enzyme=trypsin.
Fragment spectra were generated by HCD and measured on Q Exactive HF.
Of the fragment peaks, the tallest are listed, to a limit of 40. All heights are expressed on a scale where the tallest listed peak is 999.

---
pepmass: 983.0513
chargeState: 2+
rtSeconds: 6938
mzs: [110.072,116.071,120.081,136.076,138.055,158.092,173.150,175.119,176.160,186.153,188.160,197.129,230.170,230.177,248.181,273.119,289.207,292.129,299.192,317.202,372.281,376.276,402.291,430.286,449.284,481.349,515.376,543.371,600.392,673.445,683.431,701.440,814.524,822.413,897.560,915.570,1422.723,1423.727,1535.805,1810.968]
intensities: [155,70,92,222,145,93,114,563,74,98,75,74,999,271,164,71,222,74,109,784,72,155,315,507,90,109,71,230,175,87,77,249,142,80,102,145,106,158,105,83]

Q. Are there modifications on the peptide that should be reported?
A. Yes - a TMT 6/10/11-plex tag on the N-terminus.

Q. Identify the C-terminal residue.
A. Arginine [R].

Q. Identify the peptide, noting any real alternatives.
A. (tmt)-SILGTLTVEQIYQDR (high, 99%)

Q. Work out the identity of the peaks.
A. 136.076 imm(Y), 158.092 y1-NH3, 175.119 y1, 230.170 cleaved tag, 273.119 y2-NH3, 289.207 a1, 292.129 internal-YQ, 317.202 b1, 402.291 a2, 430.286 b2, 515.376 a3, 543.371 b3, 600.392 b4, 673.445 a5, 683.431 b5-H2O, 701.440 b5, 814.524 b6, 822.413 y6, 897.560 b7-H2O, 915.570 b7, 1422.723 y12, 1423.727 y12 13C, 1535.805 y13

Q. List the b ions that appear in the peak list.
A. b1, b2, b3, b4, b5, b6 and b7.